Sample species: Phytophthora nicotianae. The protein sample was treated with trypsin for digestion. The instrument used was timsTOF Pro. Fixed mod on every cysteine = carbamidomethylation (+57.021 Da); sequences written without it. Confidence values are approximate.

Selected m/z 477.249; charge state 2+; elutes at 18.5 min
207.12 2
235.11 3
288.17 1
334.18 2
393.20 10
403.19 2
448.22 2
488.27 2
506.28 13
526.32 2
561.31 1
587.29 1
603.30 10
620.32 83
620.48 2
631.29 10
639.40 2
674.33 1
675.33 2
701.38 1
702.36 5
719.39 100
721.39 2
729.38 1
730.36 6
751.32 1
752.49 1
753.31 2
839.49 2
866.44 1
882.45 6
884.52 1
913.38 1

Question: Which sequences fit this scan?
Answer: AYVNIMSR 99%

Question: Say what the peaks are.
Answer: 334.18 is b3 | 393.20 is y3 | 448.22 is b4 | 488.27 is y4-H2O | 506.28 is y4 | 561.31 is b5 | 603.30 is y5-NH3 | 620.32 is y5 | 674.33 is b6-H2O | 675.33 is b6-NH3 | 701.38 is y6-H2O | 702.36 is y6-NH3 | 719.39 is y6 | 882.45 is y7

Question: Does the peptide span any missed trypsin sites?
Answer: Zero.

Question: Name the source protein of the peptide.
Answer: Cation-transporting P-type ATPase N-terminal domain-containing protein (L916_05273, W2JFA5), residues 1207 to 1214 (not unique: other genes encoding it, 2).

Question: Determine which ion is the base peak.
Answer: m/z 719.39 represents y6, namely the last 6 residues (VNIMSR), charge 1+.

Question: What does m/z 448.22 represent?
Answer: The m/z 448.22 peak is b4, meaning the first 4 residues (AYVN), charge 1+.